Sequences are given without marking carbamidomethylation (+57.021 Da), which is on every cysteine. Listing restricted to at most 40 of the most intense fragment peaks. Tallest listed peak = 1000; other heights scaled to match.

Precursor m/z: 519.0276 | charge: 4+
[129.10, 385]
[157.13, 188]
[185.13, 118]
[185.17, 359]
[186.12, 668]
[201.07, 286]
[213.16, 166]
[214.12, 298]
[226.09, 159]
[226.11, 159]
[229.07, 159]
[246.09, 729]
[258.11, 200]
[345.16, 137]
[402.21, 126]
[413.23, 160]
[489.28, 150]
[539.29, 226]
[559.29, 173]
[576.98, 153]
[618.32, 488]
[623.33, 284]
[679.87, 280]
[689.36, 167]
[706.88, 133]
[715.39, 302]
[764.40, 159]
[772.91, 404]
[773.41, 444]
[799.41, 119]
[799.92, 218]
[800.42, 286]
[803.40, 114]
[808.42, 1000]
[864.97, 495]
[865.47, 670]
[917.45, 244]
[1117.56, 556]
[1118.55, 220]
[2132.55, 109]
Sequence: MNVLADALKSINNAEERGK
Certainty: 0.99
Modified residues: none | Chemical formula: C86H149N27O30S | Theoretical neutral mass: 2072.0684 Da | Matched intensity: 91% | Bonds covered: 13 of 18 | From protein: Small ribosomal subunit protein uS8 (RPS15A, A0A6J0UD27) | Location: 4-22 | Species: Pogona vitticeps | Stretches of unproven order: M1-N2, S10-I11, E16-K19
Explained peaks:
[129.10, 385] <y1-H2O>
[157.13, 188] <internal LA-CO>
[185.13, 118] <internal LA>
[185.17, 359] <internal VL-CO>
[186.12, 668] <y2-H2O>
[201.07, 286] <unknown>
[213.16, 166] <internal VL>
[214.12, 298] <internal NV>
[226.09, 159] <unknown>
[226.11, 159] <unknown>
[229.07, 159] <b2-NH3>
[246.09, 729] <b2>
[258.11, 200] <internal ADA>
[345.16, 137] <b3>
[402.21, 126] <y7 2+>
[413.23, 160] <unknown>
[489.28, 150] <y4>
[539.29, 226] <y15 3+>
[559.29, 173] <y10 2+>
[576.98, 153] <y16 3+>
[618.32, 488] <y5>
[623.33, 284] <y11 2+>
[679.87, 280] <y12 2+>
[689.36, 167] <y6>
[706.88, 133] <y13-NH3 2+>
[715.39, 302] <y13 2+>
[764.40, 159] <y14-NH3 2+>
[772.91, 404] <y14 2+>
[773.41, 444] <y14 2+ isotope>
[799.41, 119] <y15-H2O 2+>
[799.92, 218] <y15-NH3 2+>
[800.42, 286] <y15-NH3 2+ isotope>
[803.40, 114] <y7>
[808.42, 1000] <y15 2+>
[864.97, 495] <y16 2+>
[865.47, 670] <y16 2+ isotope>
[917.45, 244] <y8>
[1117.56, 556] <y10>
[1118.55, 220] <unknown>
[2132.55, 109] <unknown>

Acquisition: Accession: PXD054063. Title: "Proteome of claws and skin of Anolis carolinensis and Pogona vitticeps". The study's record names Anolis carolinensis and Pogona vitticeps. The protease used was trypsin. Mass spectrometer: Orbitrap Exploris 480. Fragmentation method: HCD.